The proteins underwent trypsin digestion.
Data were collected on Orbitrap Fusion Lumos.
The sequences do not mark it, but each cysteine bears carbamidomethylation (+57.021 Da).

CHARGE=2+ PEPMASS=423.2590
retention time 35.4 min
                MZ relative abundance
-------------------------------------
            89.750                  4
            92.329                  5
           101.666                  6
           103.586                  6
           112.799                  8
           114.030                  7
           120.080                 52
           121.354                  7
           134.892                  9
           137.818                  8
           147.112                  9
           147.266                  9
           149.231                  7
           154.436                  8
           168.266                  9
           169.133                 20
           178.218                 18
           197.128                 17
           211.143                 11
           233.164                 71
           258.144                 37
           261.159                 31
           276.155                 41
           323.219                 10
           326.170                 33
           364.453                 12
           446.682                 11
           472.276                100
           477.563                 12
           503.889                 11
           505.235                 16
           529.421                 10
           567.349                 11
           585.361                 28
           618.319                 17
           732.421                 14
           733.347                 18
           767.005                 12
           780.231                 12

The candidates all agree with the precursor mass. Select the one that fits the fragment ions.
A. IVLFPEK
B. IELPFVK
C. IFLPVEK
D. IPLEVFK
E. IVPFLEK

IFLPVEK, labeled C.

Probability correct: 0.95
Peak identities: {"y1": 147.112, "y2": 276.155, "y4": 472.276, "y5": 585.361, "y6": 732.421, "b2": 261.159, "y2-H2O": 258.144, "y5-H2O": 567.349, "a2": 233.164, "int(PV-CO)": 169.133, "int(PV)": 197.128, "int(LP)": 211.143, "int(PVE)": 326.170, "F immonium": 120.080}